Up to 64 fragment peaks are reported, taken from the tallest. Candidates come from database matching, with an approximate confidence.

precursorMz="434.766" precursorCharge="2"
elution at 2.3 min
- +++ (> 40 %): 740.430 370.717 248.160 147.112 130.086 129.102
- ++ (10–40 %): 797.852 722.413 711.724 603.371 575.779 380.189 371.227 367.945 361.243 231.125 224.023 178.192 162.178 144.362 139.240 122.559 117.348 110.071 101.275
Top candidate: KHELLTK
Assignment confidence: near certain
Modifications: none
Elemental formula: C39H69N11O11
Explained intensity: 66%
Bonds covered: 5 of 6
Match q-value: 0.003
Residues whose order the peaks leave open: E3-L4
Ions assigned:
- y1-H2O, 129.10
- y1, 147.11
- y6(2+), 370.72
- y6, 740.43
- y2, 248.16
- y1-NH3, 130.09
- H immonium, 110.07
- y5, 603.37
- HEL internal, 380.19
- b6, 722.41
- y3, 361.24

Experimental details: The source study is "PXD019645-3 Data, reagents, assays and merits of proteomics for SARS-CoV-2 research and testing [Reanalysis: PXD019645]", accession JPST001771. The sample: material: cells. For digestion, trypsin was used. Which instrument? Orbitrap Fusion Lumos.